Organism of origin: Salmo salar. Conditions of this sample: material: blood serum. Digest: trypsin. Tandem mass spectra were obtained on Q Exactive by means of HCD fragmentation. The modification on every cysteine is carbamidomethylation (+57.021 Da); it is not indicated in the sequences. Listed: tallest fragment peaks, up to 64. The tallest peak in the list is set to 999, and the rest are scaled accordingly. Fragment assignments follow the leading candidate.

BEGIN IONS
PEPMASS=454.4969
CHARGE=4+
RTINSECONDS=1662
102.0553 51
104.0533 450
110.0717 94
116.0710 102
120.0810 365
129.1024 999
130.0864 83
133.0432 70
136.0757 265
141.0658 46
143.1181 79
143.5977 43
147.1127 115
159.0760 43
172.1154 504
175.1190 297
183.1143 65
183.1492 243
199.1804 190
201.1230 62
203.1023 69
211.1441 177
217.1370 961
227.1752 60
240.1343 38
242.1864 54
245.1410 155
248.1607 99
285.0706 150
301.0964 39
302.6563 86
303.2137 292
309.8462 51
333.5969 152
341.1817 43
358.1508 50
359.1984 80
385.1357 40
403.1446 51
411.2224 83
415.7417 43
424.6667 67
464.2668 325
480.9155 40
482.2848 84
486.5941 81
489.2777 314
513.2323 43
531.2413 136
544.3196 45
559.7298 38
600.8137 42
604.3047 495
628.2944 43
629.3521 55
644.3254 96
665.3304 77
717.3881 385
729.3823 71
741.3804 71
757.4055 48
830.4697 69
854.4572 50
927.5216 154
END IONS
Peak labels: 175.1190 is y1, 303.2137 is y2, 489.2777 is y4, 245.1410 is y4++, 604.3047 is y5, 302.6563 is y5++, 717.3881 is y6, 359.1984 is y6++, 830.4697 is y7, 415.7417 is y7++, 927.5216 is y8, 464.2668 is y8++, 309.8462 is y8+++, 600.8137 is y11++, 665.3304 is y12++, 729.3823 is y13++, 486.5941 is y13+++, 143.5977 is y2-NH3++, 217.1370 is a2, 141.0658 is GT-H2O internal, 159.0760 is GT internal, 183.1492 is PL-CO internal, 199.1804 is II-CO internal, 211.1441 is PL internal, 227.1752 is II internal, 242.1864 is IK internal, 403.1446 is EGTD internal, 102.0553 is imm E, 104.0533 is imm M
Top hit: MIIKEGTDPLLDGEKR
ID confidence: 0.99
Modifications: none | Theoretical neutral mass: 1813.9608 Da | Matched intensity: 55% | Backbone bonds with an ion: 10 of 15 | Organism: Salmo salar | Observed mass: 1813.958 Da